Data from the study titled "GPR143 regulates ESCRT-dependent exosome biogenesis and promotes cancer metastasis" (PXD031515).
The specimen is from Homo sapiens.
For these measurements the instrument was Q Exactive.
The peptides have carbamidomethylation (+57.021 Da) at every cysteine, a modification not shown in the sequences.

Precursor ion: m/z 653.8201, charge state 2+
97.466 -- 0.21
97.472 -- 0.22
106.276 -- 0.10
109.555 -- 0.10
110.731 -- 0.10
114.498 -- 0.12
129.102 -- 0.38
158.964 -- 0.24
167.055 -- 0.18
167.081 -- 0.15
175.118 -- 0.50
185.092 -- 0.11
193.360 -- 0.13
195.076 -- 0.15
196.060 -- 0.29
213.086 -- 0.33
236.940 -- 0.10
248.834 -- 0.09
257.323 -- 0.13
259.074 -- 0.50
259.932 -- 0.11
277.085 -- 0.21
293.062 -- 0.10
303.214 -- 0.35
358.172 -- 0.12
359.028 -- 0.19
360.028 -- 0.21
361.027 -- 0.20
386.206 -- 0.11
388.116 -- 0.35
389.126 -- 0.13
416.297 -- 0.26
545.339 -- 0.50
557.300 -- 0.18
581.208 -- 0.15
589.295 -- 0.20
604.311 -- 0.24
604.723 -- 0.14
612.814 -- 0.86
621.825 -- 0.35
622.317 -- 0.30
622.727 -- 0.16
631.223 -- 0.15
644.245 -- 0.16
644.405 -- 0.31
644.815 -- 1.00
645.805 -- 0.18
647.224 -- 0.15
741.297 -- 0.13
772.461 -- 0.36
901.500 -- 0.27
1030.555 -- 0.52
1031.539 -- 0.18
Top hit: EM(ox)EEQVEIKR
Probability correct: 0.99
Could also be: none
Mods: oxidation on M2
Molecular formula: C53H91N15O21S
Precursor error: +1.7 ppm
Intensity explained: 51%
Bond coverage: 9 of 9
Source protein: Ecotropic viral integration site 5 protein homolog (EVI5, O60447)
Position in protein: 422-431
Order not shown by the fragments: none
Fragment annotation: 175.118 y1, 213.086 b2-CH4SO, 259.074 b2-H2O, 277.085 b2, 303.214 y2, 388.116 b3-H2O, 389.126 b3-H2O+i, 416.297 y3, 545.339 y4, 557.300 y9-CH4SO(2+), 589.295 y9(2+), 621.825 parent-CH4SO(2+), 622.317 parent-CH4SO(2+)+i, 644.405 y5, 644.815 parent-H2O(2+), 772.461 y6, 901.500 y7, 1030.555 y8